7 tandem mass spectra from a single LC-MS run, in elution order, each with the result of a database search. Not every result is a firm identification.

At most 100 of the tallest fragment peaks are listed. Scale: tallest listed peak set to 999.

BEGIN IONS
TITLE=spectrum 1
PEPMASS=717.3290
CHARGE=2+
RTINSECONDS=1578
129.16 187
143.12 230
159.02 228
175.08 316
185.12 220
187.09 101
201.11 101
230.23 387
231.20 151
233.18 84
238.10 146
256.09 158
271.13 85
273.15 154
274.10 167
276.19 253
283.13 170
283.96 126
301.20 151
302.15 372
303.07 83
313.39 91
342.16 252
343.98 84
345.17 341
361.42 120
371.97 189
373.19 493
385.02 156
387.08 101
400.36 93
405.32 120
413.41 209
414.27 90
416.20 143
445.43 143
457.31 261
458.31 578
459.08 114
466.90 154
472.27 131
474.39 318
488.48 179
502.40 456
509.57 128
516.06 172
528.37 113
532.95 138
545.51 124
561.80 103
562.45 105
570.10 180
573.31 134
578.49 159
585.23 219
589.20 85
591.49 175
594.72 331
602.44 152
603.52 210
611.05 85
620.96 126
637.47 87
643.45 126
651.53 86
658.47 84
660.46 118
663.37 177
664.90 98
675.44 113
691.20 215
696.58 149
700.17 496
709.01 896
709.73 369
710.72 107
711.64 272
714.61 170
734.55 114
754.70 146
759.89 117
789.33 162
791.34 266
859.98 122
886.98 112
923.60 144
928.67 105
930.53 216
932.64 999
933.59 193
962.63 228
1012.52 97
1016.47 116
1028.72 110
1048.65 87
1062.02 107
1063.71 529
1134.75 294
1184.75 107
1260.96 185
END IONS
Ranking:
  N(deam)DAAEPTASGSGTVR (confidence 0.90)
Taxon: Methylorubrum extorquens
Order not shown by the fragments: N1-D2, P6-T7, S9-V14
Fragment ions:
- 175.08: y(1)
- 663.37: y(7)
- 734.55: y(8)
- 932.64: y(10)
- 466.90: y(10)(2+)
- 602.44: y(13)(2+)
- 302.15: b(3)
- 373.19: b(4)
- 502.40: b(5)
- 700.17: b(7)
- 345.17: a(4)
- 274.10: y(2) or a(3)
- 933.59: y(10) M+1

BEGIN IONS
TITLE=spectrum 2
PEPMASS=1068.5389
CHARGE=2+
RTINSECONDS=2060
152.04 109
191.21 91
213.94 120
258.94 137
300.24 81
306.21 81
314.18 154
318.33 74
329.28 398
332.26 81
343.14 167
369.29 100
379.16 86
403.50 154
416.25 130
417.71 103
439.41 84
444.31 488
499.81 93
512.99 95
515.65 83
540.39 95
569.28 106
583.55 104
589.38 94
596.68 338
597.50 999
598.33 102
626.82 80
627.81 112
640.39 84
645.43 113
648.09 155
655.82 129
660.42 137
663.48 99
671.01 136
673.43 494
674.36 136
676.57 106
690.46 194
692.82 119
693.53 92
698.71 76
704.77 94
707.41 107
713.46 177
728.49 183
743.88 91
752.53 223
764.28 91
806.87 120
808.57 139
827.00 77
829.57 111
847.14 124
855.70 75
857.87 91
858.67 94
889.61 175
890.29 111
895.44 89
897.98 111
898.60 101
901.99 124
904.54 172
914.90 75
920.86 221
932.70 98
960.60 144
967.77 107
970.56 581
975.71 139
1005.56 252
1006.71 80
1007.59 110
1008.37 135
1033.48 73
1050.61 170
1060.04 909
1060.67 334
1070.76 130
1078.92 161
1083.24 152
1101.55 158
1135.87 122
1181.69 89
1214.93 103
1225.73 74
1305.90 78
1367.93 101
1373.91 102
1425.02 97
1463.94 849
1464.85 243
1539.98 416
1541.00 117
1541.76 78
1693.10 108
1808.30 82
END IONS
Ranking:
  KVTDTQPGQLTGPTN(deam)GPNGPR (confidence 0.85)
  KVTDTQPGQLTGPTNGPN(deam)GPR (confidence 0.05)
The peaks do not settle the modification site.
Order not shown by the fragments: K1-D4, T5-Q6, P7-Q9, L10-N15, P17-R21
Fragment ions (best match):
- 540.39: y(5)
- 597.50: y(6)
- 1181.69: y(12)
- 1463.94: y(15)
- 847.14: y(17)(2+)
- 444.31: b(4)
- 673.43: b(6)
- 1539.98: b(15)
- 752.53: b(7)-18
- 1305.90: b(13)-18
- 416.25: a(4)
- 645.43: a(6)
- 329.28: y(3) or b(3)
- 904.54: y(18)(2+) or b(18)(2+)
- 1050.61: b(10)-18 or y(11)-18
- 598.33: y(6) M+1
- 674.36: b(6) M+1
- 1464.85: y(15) M+1
- 1541.00: b(15) M+1

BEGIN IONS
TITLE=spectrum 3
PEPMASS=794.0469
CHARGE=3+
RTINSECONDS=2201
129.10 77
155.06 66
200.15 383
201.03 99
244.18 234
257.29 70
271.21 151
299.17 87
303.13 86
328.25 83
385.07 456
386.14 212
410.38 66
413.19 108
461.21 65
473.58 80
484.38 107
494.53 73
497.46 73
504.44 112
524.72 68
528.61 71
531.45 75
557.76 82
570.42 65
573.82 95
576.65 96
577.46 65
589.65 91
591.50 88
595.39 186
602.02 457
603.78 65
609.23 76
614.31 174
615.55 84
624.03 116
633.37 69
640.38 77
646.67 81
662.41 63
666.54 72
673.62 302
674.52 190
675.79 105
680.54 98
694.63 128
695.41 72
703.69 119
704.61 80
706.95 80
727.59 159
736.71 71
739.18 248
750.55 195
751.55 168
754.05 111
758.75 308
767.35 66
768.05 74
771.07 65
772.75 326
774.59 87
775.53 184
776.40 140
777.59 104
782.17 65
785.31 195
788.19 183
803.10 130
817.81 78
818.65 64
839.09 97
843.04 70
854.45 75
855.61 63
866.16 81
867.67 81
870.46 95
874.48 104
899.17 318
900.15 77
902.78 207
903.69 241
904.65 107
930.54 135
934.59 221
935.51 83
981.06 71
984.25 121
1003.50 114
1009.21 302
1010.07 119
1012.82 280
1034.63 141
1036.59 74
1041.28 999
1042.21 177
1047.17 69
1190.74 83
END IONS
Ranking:
  GAAVGGVAGHM(ox)AGHGVMGAAAGC(cam)ALGR selected as M+1 (confidence 0.45)
  GAAVGGVAGHM(ox)AGHGVMGAAAGC(cam)AIGR selected as M+1 (confidence 0.45)
  GAAVGGVAGHMAGHGVM(ox)GAAAGC(cam)ALGR selected as M+1 (confidence 0.05)
Fragment ions (best match):
- 633.37: y(6)
- 775.53: y(8)
- 903.69: y(10)
- 1034.63: y(11)
- 1190.74: y(13)
- 870.46: y(18)(2+)
- 899.17: y(19)(2+)
- 934.59: y(20)(2+)
- 984.25: y(21)(2+)
- 1012.82: y(22)(2+)
- 1041.28: y(23)(2+)
- 694.63: y(23)(3+)
- 129.10: b(2)
- 200.15: b(3)
- 299.17: b(4)
- 413.19: b(6)
- 640.38: b(9)
- 595.39: b(14)(2+)
- 624.03: b(15)(2+)
- 673.62: b(16)(2+)
- 739.18: b(17)(2+)
- 803.10: b(19)(2+)
- 902.78: b(22)(2+)
- 602.02: b(22)(3+)
- 758.75: b(18)-18(2+)
- 1009.21: b(24)-18(2+)
- 328.25: y(3)-17 or a(5)
- 788.19: precursor-18(3+)
- 904.65: y(10) M+1

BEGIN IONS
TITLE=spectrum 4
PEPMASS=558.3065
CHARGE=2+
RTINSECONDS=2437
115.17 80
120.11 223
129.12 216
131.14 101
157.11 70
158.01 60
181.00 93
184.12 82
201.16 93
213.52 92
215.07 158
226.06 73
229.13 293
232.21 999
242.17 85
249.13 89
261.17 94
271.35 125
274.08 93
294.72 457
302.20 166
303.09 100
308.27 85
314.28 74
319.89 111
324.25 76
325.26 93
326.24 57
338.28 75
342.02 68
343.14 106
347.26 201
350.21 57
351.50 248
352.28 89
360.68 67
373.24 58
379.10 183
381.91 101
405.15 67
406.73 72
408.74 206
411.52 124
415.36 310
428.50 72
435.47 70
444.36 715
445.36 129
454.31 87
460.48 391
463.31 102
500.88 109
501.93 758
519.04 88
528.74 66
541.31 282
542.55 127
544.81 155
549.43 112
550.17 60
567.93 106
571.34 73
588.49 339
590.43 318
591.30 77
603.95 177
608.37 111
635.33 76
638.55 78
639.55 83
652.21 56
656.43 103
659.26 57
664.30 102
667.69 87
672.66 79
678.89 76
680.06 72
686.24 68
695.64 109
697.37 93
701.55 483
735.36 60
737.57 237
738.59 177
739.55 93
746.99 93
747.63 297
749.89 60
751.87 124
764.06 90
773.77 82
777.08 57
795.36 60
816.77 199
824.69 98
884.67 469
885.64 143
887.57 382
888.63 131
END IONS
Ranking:
  LDADLKLN(deam)GR (confidence 0.99)
Taxon: Methylorubrum extorquens
Order not shown by the fragments: G9-R10
Fragment ions:
- 232.21: y(2)
- 347.26: y(3)
- 460.48: y(4)
- 588.49: y(5)
- 294.72: y(5)(2+)
- 701.55: y(6)
- 351.50: y(6)(2+)
- 816.77: y(7)
- 887.57: y(8)
- 444.36: y(8)(2+)
- 501.93: y(9)(2+)
- 229.13: b(2)
- 415.36: b(4)
- 656.43: b(6)
- 884.67: b(8)
- 571.34: y(5)-17
- 638.55: b(6)-18
- 639.55: b(6)-17
- 201.16: a(2)
- 549.43: precursor-18(2+)
- 885.64: b(8) M+1
- 888.63: y(8) M+1

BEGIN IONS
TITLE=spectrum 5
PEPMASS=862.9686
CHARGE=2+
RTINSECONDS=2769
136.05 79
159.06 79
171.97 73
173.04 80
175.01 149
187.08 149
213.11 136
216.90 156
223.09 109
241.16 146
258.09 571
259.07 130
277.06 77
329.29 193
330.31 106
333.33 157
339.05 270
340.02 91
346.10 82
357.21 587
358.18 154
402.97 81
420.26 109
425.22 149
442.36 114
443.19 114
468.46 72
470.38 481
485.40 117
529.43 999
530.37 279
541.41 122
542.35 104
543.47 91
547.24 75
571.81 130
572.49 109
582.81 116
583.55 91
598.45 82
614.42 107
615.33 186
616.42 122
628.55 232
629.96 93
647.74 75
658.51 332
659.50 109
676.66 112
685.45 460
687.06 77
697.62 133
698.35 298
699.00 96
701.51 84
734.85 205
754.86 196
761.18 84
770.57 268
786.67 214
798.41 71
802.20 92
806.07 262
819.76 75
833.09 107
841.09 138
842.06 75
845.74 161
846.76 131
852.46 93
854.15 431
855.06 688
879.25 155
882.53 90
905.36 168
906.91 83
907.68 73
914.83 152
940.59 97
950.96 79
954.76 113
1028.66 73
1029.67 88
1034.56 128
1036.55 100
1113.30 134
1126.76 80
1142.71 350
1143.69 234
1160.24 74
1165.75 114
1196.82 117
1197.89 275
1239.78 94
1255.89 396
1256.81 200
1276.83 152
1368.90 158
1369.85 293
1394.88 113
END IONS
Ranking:
  N(deam)AAVLINNQKEPVGTR (confidence 0.90)
Taxon: Methylorubrum extorquens
Order not shown by the fragments: N1-A2, N8-Q9, G14-R16
Fragment ions:
- 333.33: y(3)
- 529.43: y(5)
- 658.51: y(6)
- 786.67: y(7)
- 1028.66: y(9)
- 1142.71: y(10)
- 1255.89: y(11)
- 628.55: y(11)(2+)
- 1368.90: y(12)
- 187.08: b(2)
- 258.09: b(3)
- 357.21: b(4)
- 470.38: b(5)
- 583.55: b(6)
- 697.62: b(7)
- 1196.82: b(11)
- 647.74: b(12)(2+)
- 241.16: b(3)-17
- 1276.83: b(12)-17
- 159.06: a(2)
- 329.29: a(4)
- 442.36: a(5)
- 854.15: precursor-18(2+)
- 358.18: b(4) M+1
- 530.37: y(5) M+1
- 659.50: y(6) M+1
- 1143.69: y(10) M+1
- 1256.81: y(11) M+1

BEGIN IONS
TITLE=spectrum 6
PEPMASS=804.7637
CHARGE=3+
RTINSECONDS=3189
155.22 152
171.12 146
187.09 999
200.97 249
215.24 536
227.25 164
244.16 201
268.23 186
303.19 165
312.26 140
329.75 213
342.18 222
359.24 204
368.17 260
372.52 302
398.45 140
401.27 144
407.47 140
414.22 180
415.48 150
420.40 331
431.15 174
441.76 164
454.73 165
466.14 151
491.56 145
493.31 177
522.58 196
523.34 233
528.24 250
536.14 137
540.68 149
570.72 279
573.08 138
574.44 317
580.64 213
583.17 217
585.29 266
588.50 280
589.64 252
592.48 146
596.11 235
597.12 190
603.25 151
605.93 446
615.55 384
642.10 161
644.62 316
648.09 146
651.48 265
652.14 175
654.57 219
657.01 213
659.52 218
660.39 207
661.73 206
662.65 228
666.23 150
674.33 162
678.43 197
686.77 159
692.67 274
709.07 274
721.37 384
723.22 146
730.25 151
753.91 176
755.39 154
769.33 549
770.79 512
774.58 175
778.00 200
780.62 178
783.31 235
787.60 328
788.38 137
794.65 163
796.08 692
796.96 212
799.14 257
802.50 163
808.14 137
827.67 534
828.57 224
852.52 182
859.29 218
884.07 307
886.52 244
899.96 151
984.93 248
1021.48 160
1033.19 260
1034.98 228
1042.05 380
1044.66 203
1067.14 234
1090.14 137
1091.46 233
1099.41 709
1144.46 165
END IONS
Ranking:
  TLNDSNLNVGGNRVAIGGQSAVVR selected as M+1 (confidence 0.90)
Order not shown by the fragments: T1-L2, D4-N6, N8-V9, G11-R13, V14-A15, I16-G18, Q19-R24
Fragment ions:
- 659.52: y(6)
- 886.52: y(9)
- 692.67: y(14)(2+)
- 721.37: y(15)(2+)
- 827.67: y(17)(2+)
- 884.07: y(18)(2+)
- 1042.05: y(21)(2+)
- 1099.41: y(22)(2+)
- 215.24: b(2)
- 678.43: b(13)(2+)
- 187.09: a(2)
- 770.79: y(16)(2+) or y(23)(3+)
- 984.93: y(20)(2+) or b(20)(2+)

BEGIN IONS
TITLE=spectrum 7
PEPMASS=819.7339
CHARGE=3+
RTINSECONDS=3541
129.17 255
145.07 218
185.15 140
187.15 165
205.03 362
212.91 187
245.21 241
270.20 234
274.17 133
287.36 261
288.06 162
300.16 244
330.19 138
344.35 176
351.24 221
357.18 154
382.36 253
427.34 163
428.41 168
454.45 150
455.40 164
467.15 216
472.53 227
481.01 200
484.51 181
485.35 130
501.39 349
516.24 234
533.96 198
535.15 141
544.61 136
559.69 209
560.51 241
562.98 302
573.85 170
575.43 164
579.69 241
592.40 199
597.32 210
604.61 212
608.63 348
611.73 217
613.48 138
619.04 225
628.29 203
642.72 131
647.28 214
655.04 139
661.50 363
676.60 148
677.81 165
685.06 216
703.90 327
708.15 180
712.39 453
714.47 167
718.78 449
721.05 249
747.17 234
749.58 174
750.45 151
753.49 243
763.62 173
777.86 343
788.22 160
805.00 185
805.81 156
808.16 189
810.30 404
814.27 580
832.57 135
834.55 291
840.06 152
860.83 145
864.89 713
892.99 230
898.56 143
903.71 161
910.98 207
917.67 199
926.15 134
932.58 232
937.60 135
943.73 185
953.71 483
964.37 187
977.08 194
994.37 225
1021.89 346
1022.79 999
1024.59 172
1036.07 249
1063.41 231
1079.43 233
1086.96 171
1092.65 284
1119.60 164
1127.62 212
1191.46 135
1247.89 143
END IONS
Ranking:
  DAIIGHRPTWSMGMNAAAATAEGK selected as M+1 (confidence 0.90)
Order not shown by the fragments: D1-I3, G5-R7, P8-M14, A18-K24
Fragment ions:
- 647.28: y(7)
- 1022.79: y(20)(2+)
- 300.16: b(3)
- 382.36: b(7)(2+)
- 777.86: b(14)(2+)
- 834.55: b(15)(2+)
- 187.15: b(2) or y(2)-17

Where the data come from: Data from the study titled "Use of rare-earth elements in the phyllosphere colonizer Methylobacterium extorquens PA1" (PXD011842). The sample was obtained from Methylorubrum extorquens PA1. Conditions of this sample: strain: PA1; material: bacterial cells. The peptides come from proteins digested with trypsin. Measured on Orbitrap Fusion (HCD). Fragment masses are of low resolution, good to about 0.5 m/z.